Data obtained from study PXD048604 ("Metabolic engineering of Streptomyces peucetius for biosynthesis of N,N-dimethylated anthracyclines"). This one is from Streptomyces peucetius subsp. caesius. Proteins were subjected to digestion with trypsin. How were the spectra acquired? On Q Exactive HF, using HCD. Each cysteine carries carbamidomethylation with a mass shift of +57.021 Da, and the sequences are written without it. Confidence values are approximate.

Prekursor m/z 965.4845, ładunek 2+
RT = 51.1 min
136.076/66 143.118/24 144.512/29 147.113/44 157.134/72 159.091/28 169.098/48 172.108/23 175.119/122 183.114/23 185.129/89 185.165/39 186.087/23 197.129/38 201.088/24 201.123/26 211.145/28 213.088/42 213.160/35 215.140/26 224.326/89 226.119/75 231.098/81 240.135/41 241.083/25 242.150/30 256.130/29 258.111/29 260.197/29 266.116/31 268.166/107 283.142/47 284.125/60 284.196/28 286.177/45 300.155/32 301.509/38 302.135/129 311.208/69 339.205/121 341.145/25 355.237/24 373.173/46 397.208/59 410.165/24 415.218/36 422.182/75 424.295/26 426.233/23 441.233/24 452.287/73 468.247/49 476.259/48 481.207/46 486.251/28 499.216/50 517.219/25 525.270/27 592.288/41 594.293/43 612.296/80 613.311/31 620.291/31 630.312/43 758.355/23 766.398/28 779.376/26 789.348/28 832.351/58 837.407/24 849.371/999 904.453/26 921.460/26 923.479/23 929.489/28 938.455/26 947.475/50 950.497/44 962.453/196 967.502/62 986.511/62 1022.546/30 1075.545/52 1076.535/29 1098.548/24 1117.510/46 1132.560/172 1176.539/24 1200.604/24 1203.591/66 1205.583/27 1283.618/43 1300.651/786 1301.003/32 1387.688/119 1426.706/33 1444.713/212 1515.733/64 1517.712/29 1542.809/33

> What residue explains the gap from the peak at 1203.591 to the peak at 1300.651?
The residue mass of proline (P) is 97.053, which matches the gap of 97.060.

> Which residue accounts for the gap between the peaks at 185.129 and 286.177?
That is a gap of 101.048, so it matches threonine (T) (residue mass 101.048).

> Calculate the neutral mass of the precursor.
The expression (m/z − 1.00728) × 2 evaluates to 1928.954 Da.

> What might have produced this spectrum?
ALTEAGSPAGLIPCGLSCR, 0.99

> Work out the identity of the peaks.
| m/z | ion |
|---|---|
| 157.13 | a2 |
| 169.10 | int. PA |
| 175.12 | y1 |
| 183.11 | int. LS-H2O |
| 185.13 | b2 |
| 197.13 | int. LT-H2O |
| 201.09 | int. EA |
| 201.12 | int. LS |
| 211.15 | int. IP |
| 213.09 | int. TE-H2O |
| 215.14 | int. LT |
| 226.12 | int. PAG |
| 231.10 | int. TE |
| 242.15 | int. AGL |
| 256.13 | int. SPA |
| 258.11 | int. EAG |
| 268.17 | b3-H2O |
| 284.13 | int. TEA-H2O |
| 284.20 | int. GLI |
| 286.18 | b3 |
| 302.14 | int. TEA |
| 339.21 | int. PAGL |
| 355.24 | int. AGLI |
| 397.21 | b4-H2O |
| 415.22 | b4 |
| 422.18 | y3 |
| 452.29 | int. PAGLI |
| 468.25 | b5-H2O |
| 486.25 | b5 |
| 525.27 | b6-H2O |
| 592.29 | y5 |
| 612.30 | b7-H2O |
| 630.31 | b7 |
| 832.35 | y7-NH3 |
| 837.41 | b10-H2O |
| 849.37 | y7 |
| 921.46 | y18-NH3^2 |
| 950.50 | b11-H2O |
| 962.45 | y8 |
| 1075.55 | y9 |
| 1132.56 | y10 |
| 1203.59 | y11 |
| 1283.62 | y12-NH3 |
| 1300.65 | y12 |
| 1387.69 | y13 |
| 1426.71 | y14-H2O |
| 1444.71 | y14 |
| 1515.73 | y15 |

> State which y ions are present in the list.
y1, y3, y5, y7, y8, y9, y10, y11, y12, y13, y14 and y15.

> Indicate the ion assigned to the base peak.
Identity of m/z 849.371: y7 - the last 7 residues (PCGLSCR), charge 1+.

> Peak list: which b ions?
b2, b3, b4, b5 and b7.

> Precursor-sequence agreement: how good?
The mass error is +5.0 ppm, as the calculated m/z is 965.4797.